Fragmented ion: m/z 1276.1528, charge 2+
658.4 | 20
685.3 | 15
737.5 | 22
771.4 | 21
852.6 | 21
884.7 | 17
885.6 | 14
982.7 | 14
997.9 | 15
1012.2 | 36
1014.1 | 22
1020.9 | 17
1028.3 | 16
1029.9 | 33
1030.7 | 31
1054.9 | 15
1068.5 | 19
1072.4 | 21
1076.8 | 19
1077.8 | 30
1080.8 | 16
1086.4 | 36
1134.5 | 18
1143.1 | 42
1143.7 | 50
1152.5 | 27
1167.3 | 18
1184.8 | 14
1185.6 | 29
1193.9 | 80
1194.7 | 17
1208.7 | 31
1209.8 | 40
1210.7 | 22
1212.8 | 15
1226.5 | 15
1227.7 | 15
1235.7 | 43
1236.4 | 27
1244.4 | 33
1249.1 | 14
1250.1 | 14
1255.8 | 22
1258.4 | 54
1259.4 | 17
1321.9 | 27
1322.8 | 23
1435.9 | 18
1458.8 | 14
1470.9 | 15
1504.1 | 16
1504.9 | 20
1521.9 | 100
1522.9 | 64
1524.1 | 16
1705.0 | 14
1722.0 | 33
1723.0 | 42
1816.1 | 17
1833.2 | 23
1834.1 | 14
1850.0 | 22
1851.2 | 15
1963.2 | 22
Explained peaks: 737.5 y6; 852.6 y7 +D; 1208.7 y10 +DQL; 1521.9 y13 +SLL; 1722.0 y15 +SI; 1850.0 y16 +Q; 1963.2 y17 +I; 1458.8 b13; 1086.4 b19++; 1193.9 b21++ +NT; 1705.0 y15-NH3; 1212.8 b11-H2O; 1029.9 b18++ or y18-H2O++; 1522.9 y13 iso1; 1723.0 y15 iso1; 1851.2 y16 iso1
Best hit: VDNM(+15.99)IIQSISLLDQLDKDINTF (99%)
Modified residues: oxidation on M4
Molecular formula: C111H183N27O39S
Bonds covered: 10 of 21
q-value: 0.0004
Source protein: Nucleolar protein 56 (NOP56, O00567)
Residues: 164-185
Precursor neutral mass: 2550.291 Da
Residues the ladder does not order: V1-I5, S8-I9, S10-L12, Q14-L15, K17-I19, N20-T21

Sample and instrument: Source species: Homo sapiens. The study maps proteins bound to the long non-coding RNA TUG1 in HEK293T cells by CRISPR-guided proximity biotinylation (CARPID) followed by quantitative mass spectrometry, under normal conditions and after camptothecin treatment. MALAT1-targeted CARPID serves as a specificity comparison. Recorded for this sample: strain: HEK293T; material: cells; treatment: bait: MALAT1-targeting guide RNA; method: CARPID proximity labelling, LC-MS/MS. Protease: trypsin. Fragments were measured at unit resolution, so match them within 0.5 m/z.